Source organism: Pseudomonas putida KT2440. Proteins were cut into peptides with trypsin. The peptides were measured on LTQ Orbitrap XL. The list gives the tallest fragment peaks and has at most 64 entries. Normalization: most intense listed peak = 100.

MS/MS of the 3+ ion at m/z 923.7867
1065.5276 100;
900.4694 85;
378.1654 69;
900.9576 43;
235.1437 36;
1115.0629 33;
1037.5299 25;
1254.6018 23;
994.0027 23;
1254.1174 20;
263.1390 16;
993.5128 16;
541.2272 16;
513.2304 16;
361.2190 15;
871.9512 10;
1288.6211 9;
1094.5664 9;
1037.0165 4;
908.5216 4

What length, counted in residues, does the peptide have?
It has 25 residues.

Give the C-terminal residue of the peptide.
It is arginine (R).

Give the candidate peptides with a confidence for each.
YVDYVGSWGPMILGHGHPDVLDSVR
Confidence: confident, 99%

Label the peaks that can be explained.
{"361.22": "y3", "900.47": "y8", "1037.53": "y9", "1094.57": "y10", "1288.62": "y12", "871.95": "y16++", "993.51": "y18++", "1037.02": "y19++", "1065.53": "y20++", "1115.06": "y21++", "1254.12": "y23++", "263.14": "b2", "378.17": "b3", "541.23": "b4", "235.14": "a2", "513.23": "a4"}

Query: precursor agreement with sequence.
The calculated m/z equals 923.7866; accordingly, the error equals +0.1 ppm.

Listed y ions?
y3, y8, y9, y10, y12, y16, y18, y19, y20, y21 and y23.

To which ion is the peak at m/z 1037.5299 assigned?
m/z 1037.5299 is due to y9, that is, the last 9 residues (HPDVLDSVR), charge 1+.

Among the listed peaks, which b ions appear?
b2, b3 and b4.